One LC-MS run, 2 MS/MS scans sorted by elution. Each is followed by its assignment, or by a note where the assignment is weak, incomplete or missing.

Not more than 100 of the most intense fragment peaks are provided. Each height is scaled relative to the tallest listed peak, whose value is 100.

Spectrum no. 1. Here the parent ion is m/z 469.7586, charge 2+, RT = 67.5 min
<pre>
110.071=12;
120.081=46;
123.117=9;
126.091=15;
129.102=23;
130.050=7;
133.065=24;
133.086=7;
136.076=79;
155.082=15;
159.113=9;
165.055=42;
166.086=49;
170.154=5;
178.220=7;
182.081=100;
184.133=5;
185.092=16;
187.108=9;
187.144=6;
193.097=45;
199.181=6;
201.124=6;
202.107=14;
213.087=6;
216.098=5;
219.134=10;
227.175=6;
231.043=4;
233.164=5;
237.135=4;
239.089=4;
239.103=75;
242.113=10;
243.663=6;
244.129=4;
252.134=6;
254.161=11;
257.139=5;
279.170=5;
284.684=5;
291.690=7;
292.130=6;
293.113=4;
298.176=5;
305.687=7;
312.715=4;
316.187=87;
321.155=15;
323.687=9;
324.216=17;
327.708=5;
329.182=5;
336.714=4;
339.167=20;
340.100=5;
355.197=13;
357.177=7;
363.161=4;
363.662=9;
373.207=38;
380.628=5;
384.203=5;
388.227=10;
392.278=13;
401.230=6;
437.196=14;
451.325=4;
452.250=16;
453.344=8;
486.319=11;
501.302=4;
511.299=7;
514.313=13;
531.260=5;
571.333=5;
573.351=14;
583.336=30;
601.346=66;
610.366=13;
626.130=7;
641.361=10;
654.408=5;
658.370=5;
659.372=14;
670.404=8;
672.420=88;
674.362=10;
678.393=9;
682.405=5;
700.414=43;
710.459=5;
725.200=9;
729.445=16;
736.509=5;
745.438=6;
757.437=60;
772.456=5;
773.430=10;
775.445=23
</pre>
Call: PRFISVGY (95%)
Fragment annotation: 120.081 F immonium, 136.076 Y immonium, 182.081 y1, 237.135 b2-NH3, 239.103 y2, 244.129 internal SVG, 254.161 b2, 384.203 b3-NH3, 401.230 b3, 486.319 a4, 514.313 b4, 573.351 a5, 583.336 b5-H2O, 601.346 b5, 672.420 a6, 682.405 b6-H2O, 700.414 b6, 729.445 a7, 757.437 b7

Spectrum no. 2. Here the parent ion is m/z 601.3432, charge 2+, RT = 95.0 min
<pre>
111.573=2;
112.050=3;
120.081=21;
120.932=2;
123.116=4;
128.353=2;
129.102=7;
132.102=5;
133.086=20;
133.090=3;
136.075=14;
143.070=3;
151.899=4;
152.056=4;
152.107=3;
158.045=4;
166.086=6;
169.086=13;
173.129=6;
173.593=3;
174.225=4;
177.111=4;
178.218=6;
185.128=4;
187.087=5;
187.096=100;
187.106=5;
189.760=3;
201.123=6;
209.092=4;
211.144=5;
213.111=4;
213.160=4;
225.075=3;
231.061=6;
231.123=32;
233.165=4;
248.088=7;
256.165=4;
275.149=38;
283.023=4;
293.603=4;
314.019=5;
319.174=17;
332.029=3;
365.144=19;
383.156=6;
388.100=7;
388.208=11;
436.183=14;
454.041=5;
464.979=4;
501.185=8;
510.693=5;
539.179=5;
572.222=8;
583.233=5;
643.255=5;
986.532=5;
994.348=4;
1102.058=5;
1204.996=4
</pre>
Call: unknown

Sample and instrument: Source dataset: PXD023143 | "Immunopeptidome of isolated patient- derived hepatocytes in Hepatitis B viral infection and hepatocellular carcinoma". The sample material stems from Homo sapiens. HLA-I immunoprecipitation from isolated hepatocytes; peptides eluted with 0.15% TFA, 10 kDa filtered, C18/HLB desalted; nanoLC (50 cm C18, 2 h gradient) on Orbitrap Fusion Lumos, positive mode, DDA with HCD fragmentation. Sample conditions: extract: HLA-I bound peptides (immunoprecipitation). No protease digestion was performed before the peptides were measured. Spectra from Orbitrap Fusion Lumos, fragmentation method HCD.